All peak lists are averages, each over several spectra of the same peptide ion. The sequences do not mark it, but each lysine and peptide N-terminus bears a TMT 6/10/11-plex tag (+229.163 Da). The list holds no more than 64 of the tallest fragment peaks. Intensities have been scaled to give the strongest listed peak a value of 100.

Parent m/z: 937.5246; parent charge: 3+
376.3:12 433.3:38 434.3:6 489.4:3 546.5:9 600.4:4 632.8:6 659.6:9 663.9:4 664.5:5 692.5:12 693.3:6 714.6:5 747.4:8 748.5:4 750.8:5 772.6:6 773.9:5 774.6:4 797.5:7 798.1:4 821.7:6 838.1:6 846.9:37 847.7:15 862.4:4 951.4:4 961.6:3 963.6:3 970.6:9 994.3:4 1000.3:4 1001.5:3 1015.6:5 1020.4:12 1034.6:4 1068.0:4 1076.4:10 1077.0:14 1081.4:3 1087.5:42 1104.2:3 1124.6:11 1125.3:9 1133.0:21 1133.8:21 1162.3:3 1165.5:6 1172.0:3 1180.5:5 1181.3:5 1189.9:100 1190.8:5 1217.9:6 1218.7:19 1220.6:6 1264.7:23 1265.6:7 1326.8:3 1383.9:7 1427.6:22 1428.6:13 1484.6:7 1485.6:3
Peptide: GVTLFDTSDVYGPLTNEILLGK
Est. probability: 99%
Modified residues: only the fixed ones
Calculated mass: 2809.5519 Da
Share of listed intensity explained: 56%
Order taken from the database: G1-L4, S8-D9, P13-T15, N16-E17
Assigned peaks: y1+ (376.3), y2+ (433.3), y2+ 13C (434.3), y3+ (546.5), b4+ (600.4), y4+ (659.6), y10++ (663.9), y11++ (692.5), b11++ (714.6), b5+ (747.4), b5+ 13C (748.5), y5+ (772.6), y12++ (773.9), b6+ (862.4), b7+ (963.6), y7+ (1015.6), b17++ (1020.4), b18++ (1077.0), b19++ (1133.0), b9+ (1165.5), b20++ (1189.9), b10+ (1264.7), b10+ 13C (1265.6), y10+ (1326.8), y11+ (1383.9), b11+ (1427.6), b11+ 13C (1428.6), b12+ (1484.6), b12+ 13C (1485.6)

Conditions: The biological source of the sample is Zea mays. Ions fragmented via CID. Expect fragment mass errors of up to 0.5 m/z.